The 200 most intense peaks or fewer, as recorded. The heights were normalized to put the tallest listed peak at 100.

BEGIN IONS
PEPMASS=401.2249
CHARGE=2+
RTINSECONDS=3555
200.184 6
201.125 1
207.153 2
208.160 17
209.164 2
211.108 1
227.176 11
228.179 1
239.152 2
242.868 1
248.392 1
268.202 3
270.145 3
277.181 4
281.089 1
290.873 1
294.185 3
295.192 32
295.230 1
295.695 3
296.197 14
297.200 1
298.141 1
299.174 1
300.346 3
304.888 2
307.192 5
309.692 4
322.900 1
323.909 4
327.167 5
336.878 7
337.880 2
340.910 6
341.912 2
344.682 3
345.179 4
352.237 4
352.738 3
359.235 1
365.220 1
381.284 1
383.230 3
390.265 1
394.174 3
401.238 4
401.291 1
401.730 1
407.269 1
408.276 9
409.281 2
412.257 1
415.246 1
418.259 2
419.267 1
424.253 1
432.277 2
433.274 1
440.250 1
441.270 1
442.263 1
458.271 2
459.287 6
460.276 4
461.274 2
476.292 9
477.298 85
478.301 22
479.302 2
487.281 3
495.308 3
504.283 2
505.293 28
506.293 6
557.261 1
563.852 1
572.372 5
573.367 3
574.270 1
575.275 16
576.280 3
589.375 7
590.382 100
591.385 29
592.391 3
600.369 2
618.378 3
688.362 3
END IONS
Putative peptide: LLS(ph)ISGK(+4) 0.70; alternatively LLS(ph)LSGK(+4) 0.20
These differ only by I and L, which have the same mass.
Labelled peaks for the leading candidate:
ion	m/z
y6-H3PO4+	590.38
y5-H3PO4+	477.30
y3+	295.19
y6-H3PO4+ M+1	591.39
y5-H3PO4+ M+1	478.30
y2+	208.16
y5+	575.28
y3+ M+1	296.20
b2+	227.18
y4+	408.28
precursor-H3PO4++	352.24
y3-H2O+	277.18
y6-H3PO4+ M+2	592.39
y5+ M+1	576.28
b3+	394.17
y6++	344.68
precursor-H3PO4++ M+1	352.74
y6+	688.36
y4+ M+1	409.28
y2+ M+1	209.16
y5-H3PO4++	239.15
y5-H3PO4+ M+2	479.30
y4-H2O+	390.27
internal LS(ph)	281.09
y3+ M+2	297.20
b2+ M+1	228.18
y5-H2O+	557.26
internal IS	201.13

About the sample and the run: Sample from Homo sapiens. Experimental condition: strain: Jurkat (CD22BBz CAR clone) co-incubated with NALM6; material: cells; time: 15 min co-incubation; extract: phosphopeptides (TiO2 and Fe-NTA enrichment); fraction: high pH fraction 11. The peptides result from digestion with trypsin. Spectra were recorded on Q Exactive HF-X using HCD fragmentation.